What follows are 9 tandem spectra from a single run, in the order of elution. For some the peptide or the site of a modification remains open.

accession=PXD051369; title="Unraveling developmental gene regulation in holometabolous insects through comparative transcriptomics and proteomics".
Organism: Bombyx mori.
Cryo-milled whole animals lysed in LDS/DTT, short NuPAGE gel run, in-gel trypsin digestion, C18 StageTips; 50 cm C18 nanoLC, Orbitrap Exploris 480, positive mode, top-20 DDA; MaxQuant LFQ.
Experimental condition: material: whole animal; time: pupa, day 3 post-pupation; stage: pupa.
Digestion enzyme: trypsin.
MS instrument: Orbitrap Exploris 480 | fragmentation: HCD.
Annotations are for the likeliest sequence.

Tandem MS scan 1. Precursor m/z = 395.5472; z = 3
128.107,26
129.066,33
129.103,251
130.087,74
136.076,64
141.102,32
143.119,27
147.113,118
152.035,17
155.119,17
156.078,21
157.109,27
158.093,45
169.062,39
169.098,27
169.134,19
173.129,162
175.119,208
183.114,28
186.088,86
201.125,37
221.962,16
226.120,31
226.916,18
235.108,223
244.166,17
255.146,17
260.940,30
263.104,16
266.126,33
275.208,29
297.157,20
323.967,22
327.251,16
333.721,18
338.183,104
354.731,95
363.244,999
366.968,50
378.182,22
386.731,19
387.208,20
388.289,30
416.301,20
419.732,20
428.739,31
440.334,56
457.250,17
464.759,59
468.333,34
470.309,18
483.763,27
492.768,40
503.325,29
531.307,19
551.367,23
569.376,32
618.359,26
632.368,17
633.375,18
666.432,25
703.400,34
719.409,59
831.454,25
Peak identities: 129.103 (y1-H2O), 130.087 (y1-NH3), 147.113 (y1), 158.093 (a2), 169.062 (b2-NH3), 186.088 (b2), 275.208 (y2), 388.289 (y3), 464.759 (y8 2+), 503.325 (y4), 632.368 (y5), 703.400 (y6), 831.454 (y7)
Peptide matches:
#1 GQAPQAEN[+0.9840]LKK [98%]
Error: +0.1 ppm
Intensity explained: 22%
Bonds covered: 9 of 10

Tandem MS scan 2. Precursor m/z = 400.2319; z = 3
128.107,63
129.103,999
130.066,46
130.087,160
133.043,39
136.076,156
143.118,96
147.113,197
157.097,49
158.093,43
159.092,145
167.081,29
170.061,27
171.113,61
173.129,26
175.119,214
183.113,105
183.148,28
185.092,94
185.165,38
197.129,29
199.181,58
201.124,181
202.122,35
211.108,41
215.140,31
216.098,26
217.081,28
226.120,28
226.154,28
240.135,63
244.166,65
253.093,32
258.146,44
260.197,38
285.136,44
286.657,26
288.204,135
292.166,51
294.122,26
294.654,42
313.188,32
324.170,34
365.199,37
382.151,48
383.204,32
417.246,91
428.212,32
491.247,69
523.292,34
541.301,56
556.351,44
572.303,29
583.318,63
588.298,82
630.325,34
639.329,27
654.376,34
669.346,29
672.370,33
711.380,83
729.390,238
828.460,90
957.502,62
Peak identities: 158.093 (y1-NH3), 175.119 (y1), 288.204 (y2), 292.166 (y5-H2O 2+), 365.199 (y7 2+), 417.246 (y3), 583.318 (y5-H2O), 672.370 (y6), 711.380 (y7-H2O), 729.390 (y7), 828.460 (y8), 957.502 (y9)
Peptide matches:
#1 LKEVGAT[-18.0106]TELR [45%]
#2 LKEVGATT[-18.0106]ELR [45%]
These differ only in where the modification sits.

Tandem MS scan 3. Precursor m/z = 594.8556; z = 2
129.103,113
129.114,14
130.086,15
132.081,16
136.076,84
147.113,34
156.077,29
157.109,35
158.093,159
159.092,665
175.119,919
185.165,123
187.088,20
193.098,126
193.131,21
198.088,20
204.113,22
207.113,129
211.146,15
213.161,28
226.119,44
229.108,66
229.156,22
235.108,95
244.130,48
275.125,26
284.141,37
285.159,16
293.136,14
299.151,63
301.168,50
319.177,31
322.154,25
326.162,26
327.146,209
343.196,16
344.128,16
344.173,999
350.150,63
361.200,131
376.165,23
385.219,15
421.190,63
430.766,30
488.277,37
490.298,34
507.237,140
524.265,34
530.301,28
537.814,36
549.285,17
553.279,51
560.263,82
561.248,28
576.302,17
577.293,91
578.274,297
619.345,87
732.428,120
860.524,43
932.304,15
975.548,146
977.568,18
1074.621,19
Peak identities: 129.114 (imm(R)), 157.109 (y1-H2O), 158.093 (y1-NH3), 175.119 (y1), 185.165 (a2), 213.161 (b2), 301.168 (y5-H2O 2+), 430.766 (y7 2+), 488.277 (y8 2+), 490.298 (y4), 537.814 (y9 2+), 619.345 (y5), 732.428 (y6), 860.524 (y7), 975.548 (y8), 1074.621 (y9)
Peptide matches:
#1 IVDKLETTLR selected as M+1 [99%]
Intensity explained: 31%
Bonds covered: 7 of 9

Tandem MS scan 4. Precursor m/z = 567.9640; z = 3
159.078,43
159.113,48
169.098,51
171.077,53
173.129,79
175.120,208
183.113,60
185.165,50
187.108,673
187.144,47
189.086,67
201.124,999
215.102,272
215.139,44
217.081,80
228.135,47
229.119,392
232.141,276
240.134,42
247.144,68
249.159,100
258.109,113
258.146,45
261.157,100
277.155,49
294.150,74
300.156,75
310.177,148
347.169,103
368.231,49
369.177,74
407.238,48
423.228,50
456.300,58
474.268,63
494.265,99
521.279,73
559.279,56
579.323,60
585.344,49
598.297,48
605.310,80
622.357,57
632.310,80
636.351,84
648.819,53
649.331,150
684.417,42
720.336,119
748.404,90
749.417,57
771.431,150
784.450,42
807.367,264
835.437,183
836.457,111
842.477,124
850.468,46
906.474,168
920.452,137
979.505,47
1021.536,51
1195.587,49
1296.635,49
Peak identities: 258.146 (y2-H2O), 368.231 (y6 2+), 423.228 (y3), 494.265 (y4), 598.297 (y10 2+), 622.357 (y5), 648.819 (y11 2+), 850.468 (y7), 979.505 (y8), 1195.587 (y10), 1296.635 (y11)
Peptide matches:
#1 KYLTSEEDLKAFEK selected as M+1 [90%]
Intensity explained: 8%
Bonds covered: 8 of 13

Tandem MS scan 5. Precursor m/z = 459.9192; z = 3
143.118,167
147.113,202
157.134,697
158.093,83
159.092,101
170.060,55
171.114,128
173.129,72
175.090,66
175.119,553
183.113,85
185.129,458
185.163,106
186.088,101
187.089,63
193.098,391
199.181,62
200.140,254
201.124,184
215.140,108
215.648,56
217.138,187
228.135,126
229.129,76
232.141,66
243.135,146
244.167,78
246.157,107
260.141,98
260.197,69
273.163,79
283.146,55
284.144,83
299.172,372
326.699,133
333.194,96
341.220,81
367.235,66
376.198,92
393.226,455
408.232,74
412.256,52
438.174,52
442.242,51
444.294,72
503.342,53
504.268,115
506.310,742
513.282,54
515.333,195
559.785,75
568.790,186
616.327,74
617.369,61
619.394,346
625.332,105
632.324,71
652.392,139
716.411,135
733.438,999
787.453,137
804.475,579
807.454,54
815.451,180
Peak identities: 158.093 (y1-NH3), 175.119 (y1), 193.098 (a2), 232.141 (y2), 326.699 (y6 2+), 408.232 (y7 2+), 444.294 (y4), 513.282 (y9-H2O 2+), 515.333 (y5), 652.392 (y6), 815.451 (y7)
Peptide matches:
#1 GYIEVYHALVGR selected as M+1 [98%]
Intensity explained: 18%
Bonds covered: 6 of 11

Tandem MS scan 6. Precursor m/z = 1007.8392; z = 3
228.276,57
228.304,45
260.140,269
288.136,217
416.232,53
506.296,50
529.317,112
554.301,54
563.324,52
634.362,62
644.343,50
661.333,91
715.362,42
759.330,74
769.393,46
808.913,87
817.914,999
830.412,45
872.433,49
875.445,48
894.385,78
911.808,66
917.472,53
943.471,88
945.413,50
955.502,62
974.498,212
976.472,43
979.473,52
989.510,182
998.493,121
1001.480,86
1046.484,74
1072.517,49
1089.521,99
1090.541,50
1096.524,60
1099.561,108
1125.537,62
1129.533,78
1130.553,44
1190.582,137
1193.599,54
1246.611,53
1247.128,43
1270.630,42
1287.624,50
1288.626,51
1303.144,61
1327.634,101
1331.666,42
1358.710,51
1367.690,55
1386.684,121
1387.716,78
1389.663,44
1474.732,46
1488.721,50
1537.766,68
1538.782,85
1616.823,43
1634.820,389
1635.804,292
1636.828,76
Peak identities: 260.140 (a2), 288.136 (b2), 416.232 (b3), 506.296 (y4), 529.317 (b4), 563.324 (y5), 634.362 (y6), 644.343 (b5), 661.333 (internal PPIHTD), 769.393 (y15 2+), 808.913 (y16-H2O 2+), 817.914 (y16 2+), 830.412 (b7), 917.472 (y9), 974.498 (y10), 1046.484 (b9), 1089.521 (y11), 1190.582 (y12), 1246.611 (y25 2+), 1287.624 (b12), 1288.626 (b12 M+1), 1303.144 (y26 2+), 1327.634 (y13), 1358.710 (a13), 1386.684 (b13), 1537.766 (y15), 1538.782 (y15 M+1), 1616.823 (y16-H2O), 1634.820 (y16)
Peptide matches:
#1 TWKLDADSEIAGVPPIHTDGPGEAGPYVK selected as M+1 [99%]
Intensity explained: 60%
Bonds covered: 17 of 28

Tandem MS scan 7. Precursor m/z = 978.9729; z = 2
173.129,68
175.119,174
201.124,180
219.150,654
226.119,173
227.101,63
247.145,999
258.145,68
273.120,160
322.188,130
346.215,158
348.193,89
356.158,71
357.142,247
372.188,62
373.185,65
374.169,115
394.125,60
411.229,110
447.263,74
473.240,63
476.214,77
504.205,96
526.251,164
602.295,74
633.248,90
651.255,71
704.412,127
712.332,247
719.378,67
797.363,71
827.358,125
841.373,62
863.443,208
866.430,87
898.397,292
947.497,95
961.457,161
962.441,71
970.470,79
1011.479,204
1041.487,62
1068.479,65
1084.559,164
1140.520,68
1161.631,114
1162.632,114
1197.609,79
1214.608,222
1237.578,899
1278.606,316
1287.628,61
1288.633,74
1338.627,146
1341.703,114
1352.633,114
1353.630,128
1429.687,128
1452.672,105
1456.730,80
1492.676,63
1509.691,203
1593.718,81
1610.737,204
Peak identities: 173.129 (internal VT-CO), 201.124 (internal VT), 219.150 (a2), 227.101 (internal PE), 247.145 (b2), 258.145 (internal VTG), 273.120 (internal TGN), 346.215 (b3), 348.193 (internal FVT), 372.188 (internal VTGN), 374.169 (internal TGNT), 411.229 (y3), 447.263 (b4), 526.251 (y4), 712.332 (y5), 719.378 (b7), 797.363 (y14-NH3 2+), 841.373 (y6), 898.397 (y7), 1011.479 (y8), 1140.520 (y9), 1237.578 (y10), 1338.627 (y11), 1452.672 (y12), 1492.676 (y13-NH3), 1509.691 (y13), 1593.718 (y14-NH3), 1610.737 (y14)
Peptide matches:
#1 VFVTGNTPELGEWDYTK selected as M+1 [99%]
Intensity explained: 58%
Bonds covered: 13 of 16

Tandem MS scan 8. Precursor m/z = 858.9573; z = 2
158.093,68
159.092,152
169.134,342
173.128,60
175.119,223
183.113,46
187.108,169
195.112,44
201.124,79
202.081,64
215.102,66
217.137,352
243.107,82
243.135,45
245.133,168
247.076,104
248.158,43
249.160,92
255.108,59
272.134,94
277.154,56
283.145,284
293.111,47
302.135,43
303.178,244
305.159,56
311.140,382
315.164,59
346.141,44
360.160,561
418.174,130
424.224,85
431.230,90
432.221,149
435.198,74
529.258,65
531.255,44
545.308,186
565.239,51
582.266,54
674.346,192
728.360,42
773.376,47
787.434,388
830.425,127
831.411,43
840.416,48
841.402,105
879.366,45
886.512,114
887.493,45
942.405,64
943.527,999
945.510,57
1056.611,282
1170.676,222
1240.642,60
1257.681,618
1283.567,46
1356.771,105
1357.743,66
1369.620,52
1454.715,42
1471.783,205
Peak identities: 158.093 (y1-NH3), 175.119 (y1), 187.108 (internal VS), 202.081 (internal SN), 215.102 (internal DV), 217.137 (a2), 243.135 (internal LE), 245.133 (b2), 247.076 (internal MD), 302.135 (internal DVS), 303.178 (y2), 360.160 (b3), 432.221 (y3), 545.308 (y4), 674.346 (y5), 787.434 (y6), 886.512 (y7), 943.527 (y8), 1056.611 (y9), 1240.642 (y11-NH3), 1257.681 (y11), 1356.771 (y12), 1471.783 (y13)
Peptide matches:
#1 LMDVSNLGVLEIEQR selected as M+1 [99%]
Intensity explained: 60%
Bonds covered: 12 of 14

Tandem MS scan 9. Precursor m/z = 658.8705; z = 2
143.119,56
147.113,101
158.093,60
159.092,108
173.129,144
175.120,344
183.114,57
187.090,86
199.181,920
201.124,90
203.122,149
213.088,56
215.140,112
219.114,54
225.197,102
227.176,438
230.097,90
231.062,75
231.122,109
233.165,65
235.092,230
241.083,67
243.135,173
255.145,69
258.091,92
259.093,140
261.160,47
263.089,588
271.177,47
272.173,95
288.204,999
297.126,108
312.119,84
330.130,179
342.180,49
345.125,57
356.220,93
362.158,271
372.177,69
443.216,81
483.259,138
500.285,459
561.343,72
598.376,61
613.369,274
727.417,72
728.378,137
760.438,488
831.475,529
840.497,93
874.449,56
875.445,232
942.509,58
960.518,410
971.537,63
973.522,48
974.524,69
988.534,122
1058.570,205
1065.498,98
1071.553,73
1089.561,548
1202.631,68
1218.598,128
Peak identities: 158.093 (y1-NH3), 175.120 (y1), 199.181 (a2), 213.088 (internal PD), 215.140 (internal LE-CO), 219.114 (internal AF), 227.176 (b2), 233.165 (internal FL-CO), 241.083 (internal EE-H2O), 243.135 (internal LE), 259.093 (internal EE), 261.160 (internal FL), 271.177 (y2-NH3), 288.204 (y2), 312.119 (internal EEA-H2O), 330.130 (internal EEA), 356.220 (b3), 372.177 (internal LEE), 443.216 (internal LEEA), 483.259 (y4-NH3), 500.285 (y4), 613.369 (y5), 760.438 (y6), 831.475 (y7), 942.509 (y8-H2O), 960.518 (y8), 1071.553 (y9-H2O), 1089.561 (y9)
Peptide matches:
#1 LLEEAFLPDLR selected as M+1 [99%]
Intensity explained: 62%
Bonds covered: 8 of 10